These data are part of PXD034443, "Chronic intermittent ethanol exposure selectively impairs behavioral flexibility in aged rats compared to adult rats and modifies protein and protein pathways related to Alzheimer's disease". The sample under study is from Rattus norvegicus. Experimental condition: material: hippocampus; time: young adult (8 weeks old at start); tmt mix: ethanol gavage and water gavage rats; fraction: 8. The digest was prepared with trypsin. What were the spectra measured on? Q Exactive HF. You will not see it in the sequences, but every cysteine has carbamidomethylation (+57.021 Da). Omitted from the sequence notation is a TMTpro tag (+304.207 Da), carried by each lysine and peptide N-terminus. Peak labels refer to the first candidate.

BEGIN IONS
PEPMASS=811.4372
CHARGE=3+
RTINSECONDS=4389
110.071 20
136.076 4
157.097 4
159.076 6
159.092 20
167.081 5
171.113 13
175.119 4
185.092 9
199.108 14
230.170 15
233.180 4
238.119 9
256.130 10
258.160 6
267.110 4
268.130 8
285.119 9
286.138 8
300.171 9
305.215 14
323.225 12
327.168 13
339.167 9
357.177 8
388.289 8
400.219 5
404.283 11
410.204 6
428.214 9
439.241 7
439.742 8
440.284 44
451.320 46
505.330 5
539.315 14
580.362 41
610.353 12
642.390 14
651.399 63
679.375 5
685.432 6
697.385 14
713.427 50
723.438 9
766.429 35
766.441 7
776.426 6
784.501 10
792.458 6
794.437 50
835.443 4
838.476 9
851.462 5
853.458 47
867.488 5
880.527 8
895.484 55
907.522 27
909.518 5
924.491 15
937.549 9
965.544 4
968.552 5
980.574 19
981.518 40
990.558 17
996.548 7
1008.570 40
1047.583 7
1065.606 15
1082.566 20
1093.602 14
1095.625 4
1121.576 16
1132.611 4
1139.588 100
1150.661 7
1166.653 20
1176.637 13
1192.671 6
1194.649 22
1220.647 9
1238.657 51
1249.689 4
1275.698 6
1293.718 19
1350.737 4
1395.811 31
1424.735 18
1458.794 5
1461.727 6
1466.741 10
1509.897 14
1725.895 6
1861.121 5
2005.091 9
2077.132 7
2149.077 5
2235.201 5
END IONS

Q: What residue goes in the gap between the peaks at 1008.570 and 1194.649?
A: The separation is 186.079, consistent with tryptophan (W) at residue mass 186.079.

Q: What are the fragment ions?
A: 136.08 -> imm(Y), 157.10 -> internal VG, 159.08 -> internal SA, 159.09 -> imm(W), 167.08 -> internal PS-H2O, 185.09 -> internal PS, 238.12 -> internal PSA-H2O, 256.13 -> internal PSA, 300.17 -> internal LW, 305.22 -> cleaved tag, 327.17 -> internal PSAA, 451.32 -> y1, 580.36 -> y2, 651.40 -> y3, 766.43 -> y4, 835.44 -> y5-H2O, 853.46 -> y5, 867.49 -> a6, 895.48 -> b6, 924.49 -> y6, 980.57 -> a7, 981.52 -> y7, 990.56 -> b7-H2O, 1008.57 -> b7, 1082.57 -> y8, 1121.58 -> y9-H2O, 1139.59 -> y9, 1166.65 -> a8, 1176.64 -> b8-H2O, 1194.65 -> b8, 1220.65 -> y10-H2O, 1238.66 -> y10, 1275.70 -> b9-H2O, 1293.72 -> b9, 1350.74 -> b10, 1424.74 -> y11

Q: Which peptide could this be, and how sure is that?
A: TPSAAYLWVGTGASDAEK
Reliability: secure, 99%

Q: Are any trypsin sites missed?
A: No missed sites.